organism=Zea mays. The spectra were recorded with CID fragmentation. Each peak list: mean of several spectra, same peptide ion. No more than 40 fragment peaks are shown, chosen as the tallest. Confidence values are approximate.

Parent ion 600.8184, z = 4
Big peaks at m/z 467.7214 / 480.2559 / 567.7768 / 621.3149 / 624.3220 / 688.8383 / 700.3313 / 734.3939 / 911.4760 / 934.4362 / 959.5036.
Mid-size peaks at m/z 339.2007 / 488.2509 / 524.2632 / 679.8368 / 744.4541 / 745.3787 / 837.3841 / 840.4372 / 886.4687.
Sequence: DDGTLKPLAIELSLPHPDGQQR
Match probability: 0.90
Modified residues: none
Calculated monoisotopic mass: 2399.2445 Da
Share of listed intensity explained: 63%
Backbone bonds with an ion: 10 of 21
Order taken from the database: D1-L8, P17-D18, G19-R22
Identified fragments:
700.3313,y6
911.4760,b9
934.4362,y8
688.8383,y12++
624.3220,y11++
467.7214,y8++
567.7768,y10++
488.2509,y4
840.4372,b8
837.3841,y7
524.2632,y9++
679.8368,y12-H2O++
745.3787,y13++